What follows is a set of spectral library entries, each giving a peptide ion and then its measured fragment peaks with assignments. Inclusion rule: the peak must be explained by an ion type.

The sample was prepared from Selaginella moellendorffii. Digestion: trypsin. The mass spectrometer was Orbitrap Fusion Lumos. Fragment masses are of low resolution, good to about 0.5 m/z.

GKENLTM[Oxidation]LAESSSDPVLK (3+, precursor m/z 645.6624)
m/z 832.67 I 999 (y8), m/z 745.54 I 891 (y7), m/z 630.64 I 850 (b12-18^2+), m/z 961.68 I 809 (y9), m/z 552.58 I 800 (b10^2+)
m/z 895.35 I 759 (b17^2+), m/z 658.51 I 711 (y6), m/z 595.93 I 642 (b11^2+), m/z 487.92 I 584 (b9^2+), m/z 740.63 I 565 (b14^2+)
m/z 571.45 I 495 (y5), m/z 456.41 I 410 (y4), m/z 962.63 I 317 (y9 13C), m/z 659.54 I 291 (y6 13C), m/z 543.54 I 246 (b10-18^2+)
m/z 833.67 I 243 (y8 13C), m/z 697.62 I 208 (y13^2+), m/z 517.07 I 173 (y10^2+), m/z 573.53 I 172 (y11^2+), m/z 457.41 I 140 (y4 13C)
Confidence: 99%

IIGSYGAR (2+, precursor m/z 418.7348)
m/z 610.41 I 999 (y6), m/z 611.39 I 410 (y6 13C), m/z 410.01 I 357 (precursor-18^2+), m/z 199.23 I 182 (a2), m/z 227.35 I 152 (b2)
m/z 723.58 I 70 (y7), m/z 662.56 I 68 (b7), m/z 303.37 I 52 (y3)
Confidence: 99%

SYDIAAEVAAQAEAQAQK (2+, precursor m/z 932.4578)
m/z 1015.75 I 999 (y10), m/z 944.67 I 868 (y9), m/z 920.74 I 772 (b9), m/z 873.67 I 570 (y8), m/z 849.61 I 527 (b8)
m/z 1114.84 I 516 (y11), m/z 1190.76 I 500 (b12), m/z 1518.96 I 487 (b15), m/z 991.69 I 485 (b10), m/z 1119.72 I 452 (b11)
m/z 545.42 I 433 (y5), m/z 674.46 I 421 (y6), m/z 1718.13 I 412 (b17), m/z 902.70 I 406 (b9-18), m/z 1319.85 I 368 (b13)
m/z 1390.88 I 345 (b14), m/z 831.55 I 341 (b8-18), m/z 1243.89 I 309 (y12), m/z 945.68 I 284 (y9 13C), m/z 923.71 I 273 (precursor-18^2+)
m/z 750.45 I 265 (b7), m/z 1520.03 I 256 (b15 13C), m/z 998.68 I 251 (y10-17), m/z 1314.98 I 248 (y13), m/z 1016.78 I 234 (y10 13C)
m/z 1120.75 I 216 (b11 13C), m/z 903.73 I 212 (b9-18 13C), m/z 1320.82 I 209 (b13 13C), m/z 874.68 I 201 (y8 13C), m/z 973.68 I 191 (b10-18)
m/z 1385.97 I 183 (y14), m/z 732.47 I 180 (b7-18), m/z 1191.72 I 175 (b12 13C), m/z 921.68 I 173 (b9 13C)
Confidence: 99%